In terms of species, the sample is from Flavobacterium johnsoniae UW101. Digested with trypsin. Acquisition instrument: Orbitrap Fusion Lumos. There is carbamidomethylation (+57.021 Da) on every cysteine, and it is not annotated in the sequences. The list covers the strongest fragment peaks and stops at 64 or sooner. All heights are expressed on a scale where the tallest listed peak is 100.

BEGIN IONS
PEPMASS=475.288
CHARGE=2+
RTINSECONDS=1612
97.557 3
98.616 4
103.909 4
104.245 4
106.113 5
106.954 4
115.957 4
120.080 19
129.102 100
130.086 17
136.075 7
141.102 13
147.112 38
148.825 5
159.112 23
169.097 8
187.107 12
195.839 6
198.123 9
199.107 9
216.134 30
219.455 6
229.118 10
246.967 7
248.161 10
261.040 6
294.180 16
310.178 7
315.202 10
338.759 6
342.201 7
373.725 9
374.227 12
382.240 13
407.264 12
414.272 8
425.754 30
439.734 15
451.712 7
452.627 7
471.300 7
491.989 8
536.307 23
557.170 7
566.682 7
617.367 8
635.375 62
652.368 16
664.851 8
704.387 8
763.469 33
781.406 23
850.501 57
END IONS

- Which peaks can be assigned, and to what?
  {"y1": 147.112, "y2": 294.180, "y3": 407.264, "y4": 536.307, "y5": 635.375, "y6": 763.469, "y6 2+": 382.240, "y7": 850.501, "y7 2+": 425.754, "b2": 187.107, "b3": 315.202, "b4": 414.272, "y1-H2O": 129.102, "y1-NH3": 130.086, "y5-H2O": 617.367, "y6-NH3 2+": 373.725, "b2-H2O": 169.097, "a2": 159.112, "int SK-H2O": 198.123, "int SK": 216.134, "int VE": 229.118, "int VEL": 342.201, "immonium F": 120.080}

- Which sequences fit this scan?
  VSKVELFK, probability 0.99

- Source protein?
  Hypothetical lipoprotein (Fjoh_0405, A5FMX3), residues 64 to 71.